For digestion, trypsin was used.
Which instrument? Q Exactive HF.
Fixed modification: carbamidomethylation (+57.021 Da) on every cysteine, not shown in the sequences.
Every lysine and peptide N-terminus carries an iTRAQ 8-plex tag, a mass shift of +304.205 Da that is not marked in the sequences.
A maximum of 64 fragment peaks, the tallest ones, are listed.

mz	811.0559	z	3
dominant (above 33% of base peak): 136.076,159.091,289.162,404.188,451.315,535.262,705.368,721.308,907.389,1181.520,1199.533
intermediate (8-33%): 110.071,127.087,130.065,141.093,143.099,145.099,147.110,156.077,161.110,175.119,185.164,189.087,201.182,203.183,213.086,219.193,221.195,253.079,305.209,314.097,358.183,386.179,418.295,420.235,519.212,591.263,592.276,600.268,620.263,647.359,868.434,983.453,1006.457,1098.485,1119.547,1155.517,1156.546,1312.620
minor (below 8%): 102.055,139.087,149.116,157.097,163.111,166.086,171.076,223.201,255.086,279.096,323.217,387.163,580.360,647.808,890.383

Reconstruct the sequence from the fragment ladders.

The precursor at m/z 811.0559, charge 3+, has a neutral mass of 2430.146 Da.

From a start of water plus a proton (19.018), the y ions read from the C-terminal end:
y1 175.119: +156.101 = R
y ion 289.162: +114.043 = perhaps N, or G + G
y ion 404.188: +115.026 = perhaps D
y ion 519.212: +115.024 = D
y ion 620.263: +101.051 = T
y ion 721.308: +101.045 = T
y ion 907.389: +186.081 = W
y ion 1006.457: +99.068 = V
y ion 1119.547: +113.090 = L/I
From the last y ion to the intact peptide (MH+): 1311.61 = a stretch of undetermined residues

b series | from N-terminus | start H+ (1.007):
b1 420.235: +419.228 = D with the terminal +304.21
b2 535.262: +115.027 = perhaps D
b4 705.368: +170.106 = possibly A + V, or G + L/I
b5 868.434: +163.066 = Y
b6 983.453: +115.019 = D
b7 1098.485: +115.032 = D
b8 1199.533: +101.048 = T
b9 1312.620: +113.087 = L/I

So far the sequence reads D{115.027}{170.106}YDDTLLVWTTD{115.026}{114.043}R, with masses in place of the unread parts. I and L are not distinguished.

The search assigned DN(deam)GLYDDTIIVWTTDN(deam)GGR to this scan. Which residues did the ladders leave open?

The gap of 115.027 is N(deam), calculated 115.027.
The gap of 170.106 is GL, calculated 170.106.
The gap of 115.026 is N(deam), calculated 115.027.
The gap of 114.043 is GG, calculated 114.043.
The whole peptide comes to 2430.149 Da, against 2430.146 measured.

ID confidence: 99%
Fragment matches: imm. Y (136.08) | imm. W (159.09) | y1 (175.12) | int. YD (279.10) | y3 (289.16) | y4-H2O (386.18) | y4-NH3 (387.16) | y4 (404.19) | b1 (420.24) | y5 (519.21) | b2 (535.26) | y6 (620.26) | b4 (705.37) | y7 (721.31) | b5 (868.43) | y8 (907.39) | b6 (983.45) | y9 (1006.46) | b7 (1098.49) | y10 (1119.55) | b8-H2O (1181.52) | b8 (1199.53) | b9 (1312.62)